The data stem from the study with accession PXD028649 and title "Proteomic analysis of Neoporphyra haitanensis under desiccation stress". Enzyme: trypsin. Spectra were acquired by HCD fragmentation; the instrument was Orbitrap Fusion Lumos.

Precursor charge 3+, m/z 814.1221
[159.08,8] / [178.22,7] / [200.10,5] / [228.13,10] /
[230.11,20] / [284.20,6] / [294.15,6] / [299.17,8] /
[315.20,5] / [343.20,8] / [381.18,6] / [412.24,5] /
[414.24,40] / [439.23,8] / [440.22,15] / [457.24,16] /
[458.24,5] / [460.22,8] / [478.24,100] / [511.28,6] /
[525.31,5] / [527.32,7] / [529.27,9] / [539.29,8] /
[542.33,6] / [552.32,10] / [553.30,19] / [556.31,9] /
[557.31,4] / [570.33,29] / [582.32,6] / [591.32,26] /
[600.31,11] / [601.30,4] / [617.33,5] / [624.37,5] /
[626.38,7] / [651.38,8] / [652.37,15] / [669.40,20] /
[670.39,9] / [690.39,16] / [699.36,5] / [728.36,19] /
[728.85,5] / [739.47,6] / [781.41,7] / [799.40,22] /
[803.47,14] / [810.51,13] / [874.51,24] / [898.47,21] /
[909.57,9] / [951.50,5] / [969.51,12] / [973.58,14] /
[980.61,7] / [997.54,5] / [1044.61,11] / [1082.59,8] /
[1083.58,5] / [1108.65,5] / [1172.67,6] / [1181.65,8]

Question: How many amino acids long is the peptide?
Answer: Length: 25 residues.

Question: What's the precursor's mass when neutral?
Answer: Take the m/z, subtract 1.00728, multiply what remains by 3, and you get 2439.344 Da.

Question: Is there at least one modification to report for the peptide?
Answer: Yes, the peptide is modified: oxidation on M24.

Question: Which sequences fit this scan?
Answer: SAALNIVPTTTGAAQAVALVIPSM[Oxidation]K
How sure: secure

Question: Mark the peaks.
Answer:
b2 159.08
int AQ 200.10
int LN 228.13
b3 230.11
int VAL 284.20
y2 294.15
int ALN 299.17
a4 315.20
b4 343.20
y3 381.18
y4-CH4SO 414.24
b5-H2O 439.23
b5-NH3 440.22
b5 457.24
y4-H2O 460.22
y4 478.24
y5-CH4SO 527.32
int PTTTGA 529.27
a6 542.33
b6-H2O 552.32
b6-NH3 553.30
b6 570.33
y5 591.32
b7-H2O 651.38
b7-NH3 652.37
b7 669.40
y6 690.39
y7 803.47
y8-CH4SO 810.51
y8 874.51
y9 973.58
y10 1044.61
y11 1172.67

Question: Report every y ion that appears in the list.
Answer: y2, y3, y4, y5, y6, y7, y8, y9, y10 and y11.

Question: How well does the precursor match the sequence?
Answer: The deviation from the calculated m/z of 814.1208 is +1.5 ppm.

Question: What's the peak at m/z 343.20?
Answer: At m/z 343.20: b4, corresponding to the first 4 residues (SAAL), charge 1+.

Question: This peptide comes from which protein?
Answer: Uncharacterized protein (I4F81_009581, A0ACC3CAQ7, Pyropia yezoensis), residues 275 to 299.